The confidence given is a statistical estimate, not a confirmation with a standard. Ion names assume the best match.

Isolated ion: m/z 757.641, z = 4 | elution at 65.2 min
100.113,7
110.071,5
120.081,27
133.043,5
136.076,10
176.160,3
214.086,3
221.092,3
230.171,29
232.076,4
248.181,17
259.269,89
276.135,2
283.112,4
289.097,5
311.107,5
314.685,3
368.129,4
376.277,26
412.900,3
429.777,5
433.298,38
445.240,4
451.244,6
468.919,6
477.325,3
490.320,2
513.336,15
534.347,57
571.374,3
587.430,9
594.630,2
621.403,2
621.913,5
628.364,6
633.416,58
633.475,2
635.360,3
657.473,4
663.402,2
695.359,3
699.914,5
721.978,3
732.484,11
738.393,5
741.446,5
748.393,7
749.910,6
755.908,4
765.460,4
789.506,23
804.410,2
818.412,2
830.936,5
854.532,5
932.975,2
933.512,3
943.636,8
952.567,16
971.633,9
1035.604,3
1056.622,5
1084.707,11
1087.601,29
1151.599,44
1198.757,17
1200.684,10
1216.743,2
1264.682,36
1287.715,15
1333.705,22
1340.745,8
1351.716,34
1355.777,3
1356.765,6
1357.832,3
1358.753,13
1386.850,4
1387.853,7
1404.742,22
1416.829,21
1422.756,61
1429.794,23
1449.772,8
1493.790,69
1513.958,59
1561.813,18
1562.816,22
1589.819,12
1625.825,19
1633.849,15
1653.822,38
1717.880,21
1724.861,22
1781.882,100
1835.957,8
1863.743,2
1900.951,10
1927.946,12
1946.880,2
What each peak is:
120.081: imm(F)
133.043: imm(C(cam))
136.076: imm(Y)
221.092: internal YG
230.171: cleaved tag
232.076: internal AC(cam)
276.135: internal AGF
283.112: internal M(ox)Y-CO
289.097: internal C(cam)AG
311.107: internal M(ox)Y
368.129: internal M(ox)YG
376.277: y1
433.298: y2
534.347: y3
587.430: b1
633.416: y4
732.484: y5
738.393: b10-H2O^2+
789.506: y6
818.412: b11-H2O^2+
952.567: y7
1035.604: y8-CH4SO
1087.601: b6-CH4SO
1151.599: b6
1200.684: b7-CH4SO
1264.682: b7
1287.715: b8-CH4SO
1333.705: b8-H2O
1351.716: b8
1358.753: b9-CH4SO
1404.742: b9-H2O
1422.756: b9
1429.794: b10-CH4SO
1493.790: b10
1589.819: b11-CH4SO
1625.825: a11
1653.822: b11
1717.880: b13-CH4SO
1724.861: b12
1781.882: b13
What it could be: {"(tmt)-K(tmt)AC(cam)AM(ox)DISAAC(cam)AGFM(ox)YGVVTGK(tmt)": "99%"}
PTMs: a TMT 6/10/11-plex tag on the N-terminus, a TMT 6/10/11-plex tag on K1, carbamidomethylation on C3, oxidation on M5, carbamidomethylation on C11, oxidation on M15 and a TMT 6/10/11-plex tag on K22
Monoisotopic mass: 3026.5306 Da
Protein: Beta-ketoacyl-[acyl-carrier-protein] synthase III 1 (fabHA, O34746)
Protein positions: 102-123
Observed mass: 3026.535 Da
Residues the ladder does not order: A2-D6, F14-M15

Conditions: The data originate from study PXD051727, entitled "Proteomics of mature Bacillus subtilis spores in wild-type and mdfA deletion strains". Material from Bacillus subtilis PY79 was analysed. Sample conditions: strain: PY79; material: mature spores; extract: high pH reversed-phase peptide fraction; fraction: 7. Digestion was done with trypsin. Tandem mass spectra were obtained on Orbitrap Fusion.